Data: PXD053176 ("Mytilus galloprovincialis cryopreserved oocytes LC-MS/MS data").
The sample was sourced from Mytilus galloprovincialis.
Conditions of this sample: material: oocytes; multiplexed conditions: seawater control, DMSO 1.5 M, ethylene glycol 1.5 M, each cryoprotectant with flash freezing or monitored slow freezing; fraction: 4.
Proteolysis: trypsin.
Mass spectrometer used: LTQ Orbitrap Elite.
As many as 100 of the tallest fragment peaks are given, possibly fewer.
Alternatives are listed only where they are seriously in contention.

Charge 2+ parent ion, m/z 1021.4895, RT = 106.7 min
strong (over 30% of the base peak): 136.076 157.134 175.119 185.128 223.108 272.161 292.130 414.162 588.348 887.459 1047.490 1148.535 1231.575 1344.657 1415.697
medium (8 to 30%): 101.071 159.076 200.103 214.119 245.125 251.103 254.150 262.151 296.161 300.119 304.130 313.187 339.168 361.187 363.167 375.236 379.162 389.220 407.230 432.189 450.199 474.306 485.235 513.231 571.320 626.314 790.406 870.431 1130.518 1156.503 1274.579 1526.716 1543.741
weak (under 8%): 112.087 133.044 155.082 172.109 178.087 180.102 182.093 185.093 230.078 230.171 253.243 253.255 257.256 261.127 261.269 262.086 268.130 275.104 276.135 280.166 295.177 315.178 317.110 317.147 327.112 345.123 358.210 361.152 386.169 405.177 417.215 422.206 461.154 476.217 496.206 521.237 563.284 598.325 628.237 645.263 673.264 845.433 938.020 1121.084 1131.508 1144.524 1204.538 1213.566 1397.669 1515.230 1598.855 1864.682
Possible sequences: {"IASYQALM[Oxidation]TC[Carbamidomethyl]PSDNVLSR": 0.99}
Modified residues: oxidation on M8 and carbamidomethylation on C10
Elemental formula: C85H140N24O30S2
Theoretical neutral mass: 2040.9609 Da
Precursor mass error: +1.8 ppm
Cleavages seen: 12 of 17
Residues whose order the peaks leave open: I1-A2, Y4-Q5, A6-M8, S12-D13
Peaks accounted for: 175.12 = y(1), 262.15 = y(2), 375.24 = y(3), 474.31 = y(4), 588.35 = y(5), 790.41 = y(7), 887.46 = y(8), 1047.49 = y(9), 1148.54 = y(10), 185.13 = b(2), 272.16 = b(3), 563.28 = b(5), 245.13 = y(2)-NH3, 358.21 = y(3)-NH3, 571.32 = y(5)-NH3, 870.43 = y(8)-NH3, 1130.52 = y(10)-H2O, 1131.51 = y(10)-NH3, 1231.58 = y(11)-CH4SO, 1344.66 = y(12)-CH4SO, 1415.70 = y(13)-CH4SO, 254.15 = b(3)-H2O, 417.22 = b(4)-H2O, 157.13 = a(2), 159.08 = int. AS, 172.11 = int. QA-CO, 185.09 = int. PS, 200.10 = int. QA, 214.12 = int. NV, 223.11 = int. SY-CO, 230.08 = int. DN, 251.10 = int. SY, 261.13 = int. LM[Oxidation], 262.09 = int. TC[Carbamidomethyl], 292.13 = int. YQ, 300.12 = int. PSD, 313.19 = int. QAL, 317.11 = int. SDN, 327.11 = int. C[Carbamidomethyl]PS-H2O, 345.12 = int. C[Carbamidomethyl]PS, 361.15 = int. SYQ-H2O, 363.17 = int. YQA, 379.16 = int. SYQ, 414.16 = int. PSDN, 450.20 = int. ASYQ, 513.23 = int. PSDNV, 626.31 = int. PSDNVL, 101.07 = imm(Q), 112.09 = imm(R-NH3), 133.04 = imm(C(cam)), 136.08 = imm(Y)